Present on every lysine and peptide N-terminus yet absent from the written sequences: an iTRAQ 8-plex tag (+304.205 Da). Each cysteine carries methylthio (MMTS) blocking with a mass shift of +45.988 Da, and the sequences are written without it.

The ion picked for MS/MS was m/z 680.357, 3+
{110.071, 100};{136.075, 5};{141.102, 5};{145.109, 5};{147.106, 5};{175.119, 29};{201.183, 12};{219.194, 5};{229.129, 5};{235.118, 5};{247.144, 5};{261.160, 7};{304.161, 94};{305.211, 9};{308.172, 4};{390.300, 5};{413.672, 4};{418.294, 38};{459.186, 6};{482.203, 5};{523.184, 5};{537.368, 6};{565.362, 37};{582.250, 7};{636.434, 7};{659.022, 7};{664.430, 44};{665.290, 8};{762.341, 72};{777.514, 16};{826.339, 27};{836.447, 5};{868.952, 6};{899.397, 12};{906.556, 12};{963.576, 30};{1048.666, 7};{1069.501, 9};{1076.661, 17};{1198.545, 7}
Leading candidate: IFVIEGLHPM[Oxidation]YDER
Match confidence: confident, 99%
Modifications: oxidation on M10
Formula: C86[13C]7H143N22[15N]O26S
Calculated monoisotopic mass: 2038.0501 Da
Bond coverage: 11 of 13
Order not fixed by the main ion series: P9-M10, Y11-D12
Fragment ions: 110.071 (imm H); 136.075 (imm Y); 175.119 (y1); 235.118 (int. HP); 247.144 (int. FV); 304.161 (y2); 305.211 (intact tag); 308.172 (int. GLH); 390.300 (a1); 413.672 (y6++); 418.294 (b1); 482.203 (y7++); 523.184 (int. PM[Oxidation]YD); 537.368 (a2); 565.362 (b2); 582.250 (y4); 636.434 (a3); 659.022 (precursor-CH4SO+++); 664.430 (b3); 665.290 (y5-CH4SO); 762.341 (y6-CH4SO); 777.514 (b4); 826.339 (y6); 899.397 (y7-CH4SO); 906.556 (b5); 963.576 (b6); 1048.666 (a7); 1069.501 (y9-CH4SO); 1076.661 (b7); 1198.545 (y10-CH4SO)

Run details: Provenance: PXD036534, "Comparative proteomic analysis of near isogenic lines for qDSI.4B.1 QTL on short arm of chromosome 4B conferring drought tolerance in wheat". The sample was obtained from Triticum aestivum. Near-isogenic wheat lines differing at the drought tolerance QTL qDSI.4B.1 on chromosome 4BS (tolerant versus susceptible isolines) were grown under well-watered or drought stress conditions, and flag leaves were sampled 7 days after anthesis. Leaf proteomes were compared by iTRAQ 8-plex labelling to find proteins behind the tolerance, with three biological replicates. Recorded for this sample: strain: near-isogenic line pair qDSI.4B.1-8; material: flag leaf; time: 7 days after anthesis; fraction: 8. Proteolysis: trypsin. Run on Q Exactive HF.